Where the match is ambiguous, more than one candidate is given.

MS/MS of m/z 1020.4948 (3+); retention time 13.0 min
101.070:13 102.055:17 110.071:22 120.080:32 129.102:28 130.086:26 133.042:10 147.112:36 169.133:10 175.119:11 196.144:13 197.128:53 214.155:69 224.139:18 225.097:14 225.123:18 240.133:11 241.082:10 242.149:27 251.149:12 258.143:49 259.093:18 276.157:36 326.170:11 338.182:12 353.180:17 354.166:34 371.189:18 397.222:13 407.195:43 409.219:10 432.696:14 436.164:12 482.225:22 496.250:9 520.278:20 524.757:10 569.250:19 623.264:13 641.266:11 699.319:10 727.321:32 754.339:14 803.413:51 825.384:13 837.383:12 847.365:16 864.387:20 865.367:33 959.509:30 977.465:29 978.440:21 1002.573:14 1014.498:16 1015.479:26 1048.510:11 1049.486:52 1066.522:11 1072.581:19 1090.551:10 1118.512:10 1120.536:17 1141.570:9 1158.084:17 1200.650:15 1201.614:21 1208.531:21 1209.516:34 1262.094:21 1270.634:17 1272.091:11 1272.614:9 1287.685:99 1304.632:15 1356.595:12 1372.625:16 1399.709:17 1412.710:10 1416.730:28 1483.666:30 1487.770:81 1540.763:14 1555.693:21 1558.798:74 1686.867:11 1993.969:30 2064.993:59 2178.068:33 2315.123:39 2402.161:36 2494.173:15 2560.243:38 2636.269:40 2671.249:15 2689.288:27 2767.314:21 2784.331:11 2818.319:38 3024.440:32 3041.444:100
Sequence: QLEESASHLAC(+57.02)FQAAESQLRPWLMEK
Conf.: very high
Elemental formula: C133H207N37O42S2; Mass error: -0.5 ppm; Intensity explained: 79%; Bond coverage: 21 of 25; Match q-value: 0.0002; Precursor neutral mass: 3058.463 Da; Stretches of unproven order: Q1-L2, S5-A6, C11-F12, P21-W22
Ion assignments:
1287.69,y10
1487.77,y12
1558.80,y13
214.16,a2
2064.99,y17
1049.49,b10-NH3
803.41,y6
258.14,y2-H2O
407.20,y3
2636.27,b23-NH3
2315.12,y19
2560.24,y22
2818.32,y24
147.11,y1
2402.16,y20
276.16,y2
354.17,b3-NH3
1209.52,b11-NH3
2178.07,y18
865.37,b8-NH3
727.32,b7-H2O
120.08,F immonium
959.51,y7
1483.67,b13-H2O
1993.97,y16
977.47,b9-H2O
1416.73,y11
129.10,y1-H2O
242.15,b2
2689.29,y23
130.09,y1-NH3
110.07,H immonium
482.23,b4-H2O
2767.31,b24-NH3
1262.09,b22-NH3^2+
978.44,b9-NH3
1555.69,b14-NH3
1208.53,b11-H2O
520.28,y4
864.39,b8-H2O
1072.58,y8
569.25,b5-H2O
371.19,b3
259.09,internal-EE
224.14,b2-H2O
225.12,b2-NH3
1120.54,b20-NH3^2+
353.18,b3-H2O
1158.08,y19^2+
1399.71,y11-NH3
102.06,E immonium
1014.50,parent-H2O^3+
1200.65,y9
2671.25,y23-H2O
225.10,internal-SH
432.70,b8-H2O^2+
101.07,a1
397.22,internal-PWL
1356.60,b12-NH3
251.15,internal-HL
338.18,internal-SHL
436.16,internal-C(+57.02)FQ
641.27,b6-NH3
1048.51,b10-H2O
1272.09,y22-NH3^2+
2784.33,b24
1686.87,y14
1066.52,b10
133.04,C(cam) immonium
524.76,b10-H2O^2+
409.22,internal-ASHL
241.08,internal-EE-H2O

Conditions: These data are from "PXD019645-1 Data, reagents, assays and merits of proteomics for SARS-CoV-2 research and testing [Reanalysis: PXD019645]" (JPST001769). Enzyme: trypsin. Source instrument: Orbitrap Fusion Lumos.